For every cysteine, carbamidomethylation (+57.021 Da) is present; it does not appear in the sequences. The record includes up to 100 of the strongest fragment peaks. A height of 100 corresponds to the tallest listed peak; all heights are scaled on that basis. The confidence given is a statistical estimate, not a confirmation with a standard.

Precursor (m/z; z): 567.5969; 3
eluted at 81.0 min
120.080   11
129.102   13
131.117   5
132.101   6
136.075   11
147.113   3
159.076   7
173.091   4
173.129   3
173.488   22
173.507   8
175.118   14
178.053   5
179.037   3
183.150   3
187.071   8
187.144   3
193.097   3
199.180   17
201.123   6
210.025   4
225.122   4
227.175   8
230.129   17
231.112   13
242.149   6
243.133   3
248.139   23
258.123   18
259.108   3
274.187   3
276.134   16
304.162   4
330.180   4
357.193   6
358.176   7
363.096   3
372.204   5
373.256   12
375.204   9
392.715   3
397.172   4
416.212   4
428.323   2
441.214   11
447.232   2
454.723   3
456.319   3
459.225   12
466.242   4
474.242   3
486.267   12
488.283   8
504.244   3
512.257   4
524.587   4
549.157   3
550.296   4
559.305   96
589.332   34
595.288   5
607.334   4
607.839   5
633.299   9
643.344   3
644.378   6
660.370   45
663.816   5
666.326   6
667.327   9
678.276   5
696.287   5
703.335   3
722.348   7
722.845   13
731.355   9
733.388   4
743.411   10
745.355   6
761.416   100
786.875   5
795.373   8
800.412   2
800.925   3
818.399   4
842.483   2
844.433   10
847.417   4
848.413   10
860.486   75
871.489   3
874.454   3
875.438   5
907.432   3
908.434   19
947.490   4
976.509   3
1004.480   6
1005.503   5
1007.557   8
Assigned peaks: immonium Y = 136.08, y(1) = 175.12, b(4) = 397.17, y(7)++ = 454.72, y(3) = 466.24, y(4) = 595.29, y(5) = 666.33, b(7)-H2O = 678.28, b(7) = 696.29, y(6) = 795.37, y(7) = 908.43, y(8) = 1005.50
Possible sequences:
- DPPSDPSPLEAEYQR: strong, 90%
Modifications: none | Molecular formula: C73H109N19O28 | Monoisotopic mass: 1699.7689 Da | Mass error: -0.0 ppm | Matched intensity: 9% | Cleavages seen: 8 of 14 | Species: Mus musculus | Order not fixed by the main ion series: D1-S4, D5-S7, Y13-Q14
Likely interfering peptide: QFVTATDVVR, 2+, precursor 568.31. Ions: y(2) = 274.19, b(2) = 276.13, y(3) = 373.26, b(3) = 375.20, y(4) = 488.28, y(5) = 589.33, y(6) = 660.37, y(7) = 761.42, y(8) = 860.49, y(9) = 1007.56

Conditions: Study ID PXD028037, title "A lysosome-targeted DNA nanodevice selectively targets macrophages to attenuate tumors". Derived from Mus musculus. Protease used: trypsin. For these measurements the instrument was Orbitrap Fusion Lumos and fragmentation was done by HCD.